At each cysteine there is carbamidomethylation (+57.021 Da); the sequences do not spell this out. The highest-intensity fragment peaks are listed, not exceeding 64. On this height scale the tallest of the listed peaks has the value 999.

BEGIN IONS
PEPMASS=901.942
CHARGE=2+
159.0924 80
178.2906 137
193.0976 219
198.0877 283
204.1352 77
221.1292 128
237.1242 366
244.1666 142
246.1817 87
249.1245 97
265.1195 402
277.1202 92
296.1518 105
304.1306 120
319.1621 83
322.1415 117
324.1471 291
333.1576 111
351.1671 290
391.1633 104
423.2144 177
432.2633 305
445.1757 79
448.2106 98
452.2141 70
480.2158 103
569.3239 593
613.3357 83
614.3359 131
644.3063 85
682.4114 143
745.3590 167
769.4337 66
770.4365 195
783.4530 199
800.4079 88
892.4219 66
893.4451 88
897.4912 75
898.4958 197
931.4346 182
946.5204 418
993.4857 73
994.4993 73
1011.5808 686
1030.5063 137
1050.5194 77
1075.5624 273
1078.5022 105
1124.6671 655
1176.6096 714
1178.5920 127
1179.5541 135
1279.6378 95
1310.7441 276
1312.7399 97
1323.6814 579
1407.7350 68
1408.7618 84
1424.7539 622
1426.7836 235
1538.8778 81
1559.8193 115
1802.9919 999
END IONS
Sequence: ASGYTFTEYTIHWVK
Probability correct: 0.99
Other possibilities: nothing close
Mods: none
Peak identities:
246.18 → y2
432.26 → y3
569.32 → y4
682.41 → y5
783.45 → y6
946.52 → y7
1075.56 → y8
1176.61 → y9
1323.68 → y10
480.22 → b5
198.09 → b3-H2O
452.21 → a5
304.13 → int. GYT-H2O
322.14 → int. GYT
423.21 → int. HWV
159.09 → imm W

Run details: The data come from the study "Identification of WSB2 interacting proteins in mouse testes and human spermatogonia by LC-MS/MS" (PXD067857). Species in the dataset: Homo sapiens and Mus musculus. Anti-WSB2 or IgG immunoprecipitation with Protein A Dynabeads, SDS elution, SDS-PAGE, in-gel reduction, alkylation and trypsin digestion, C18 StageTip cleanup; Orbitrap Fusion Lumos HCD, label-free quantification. Conditions of this sample: material: testis lysate; treatment: control IgG pull-down. For digestion, trypsin was used. Data were collected on Orbitrap Fusion Lumos. Fragment peaks have been charge-reduced to 1+ wherever their charge could be determined.